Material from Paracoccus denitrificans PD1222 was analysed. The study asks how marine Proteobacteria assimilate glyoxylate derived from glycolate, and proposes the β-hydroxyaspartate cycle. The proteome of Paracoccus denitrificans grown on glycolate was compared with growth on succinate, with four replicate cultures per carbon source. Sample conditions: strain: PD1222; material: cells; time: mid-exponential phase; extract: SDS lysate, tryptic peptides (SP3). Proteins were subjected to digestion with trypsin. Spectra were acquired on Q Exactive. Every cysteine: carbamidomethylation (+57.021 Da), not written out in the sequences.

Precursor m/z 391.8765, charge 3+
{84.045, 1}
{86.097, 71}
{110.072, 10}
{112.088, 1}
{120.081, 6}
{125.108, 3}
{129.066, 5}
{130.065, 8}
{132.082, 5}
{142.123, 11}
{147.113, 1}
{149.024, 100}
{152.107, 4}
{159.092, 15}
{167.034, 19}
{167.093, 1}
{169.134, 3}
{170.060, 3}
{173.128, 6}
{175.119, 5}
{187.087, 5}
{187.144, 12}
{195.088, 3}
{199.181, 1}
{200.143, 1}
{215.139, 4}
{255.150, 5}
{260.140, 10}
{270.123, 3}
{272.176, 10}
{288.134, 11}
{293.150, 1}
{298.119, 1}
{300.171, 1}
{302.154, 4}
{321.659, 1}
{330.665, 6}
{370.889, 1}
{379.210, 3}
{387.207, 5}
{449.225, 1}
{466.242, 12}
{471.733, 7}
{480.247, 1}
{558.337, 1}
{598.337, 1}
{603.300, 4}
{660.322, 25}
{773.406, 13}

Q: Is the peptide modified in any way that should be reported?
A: No, nothing to report.

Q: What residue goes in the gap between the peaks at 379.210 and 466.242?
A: A difference of 87.032 is observed; it matches serine (S), residue mass 87.032.

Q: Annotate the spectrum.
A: y1 +R = 175.12 | y3 +GF = 379.21 | y4 +S = 466.24 | y5 +H = 603.30 | y5(2+) = 302.15 | y6 +G = 660.32 | y6(2+) = 330.67 | y7 +L = 773.41 | y7(2+) = 387.21 | y8(2+) +W = 480.25 | b2 +LT = 215.14 | y5-H2O(2+) = 293.15 | y6-H2O(2+) = 321.66 | y8-NH3(2+) = 471.73 | a2 = 187.14 | int. GH-CO = 167.09 | int. GH = 195.09 | int. TW-CO = 260.14 | int. TW-H2O = 270.12 | int. WL-CO = 272.18 | int. TW = 288.13 | int. WL = 300.17 | imm(L/I) = 86.10 | imm(H) = 110.07 | imm(R-NH3) = 112.09 | imm(F) = 120.08 | imm(W) = 159.09

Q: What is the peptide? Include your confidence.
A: LTWLGHSGFR (confidence 99%)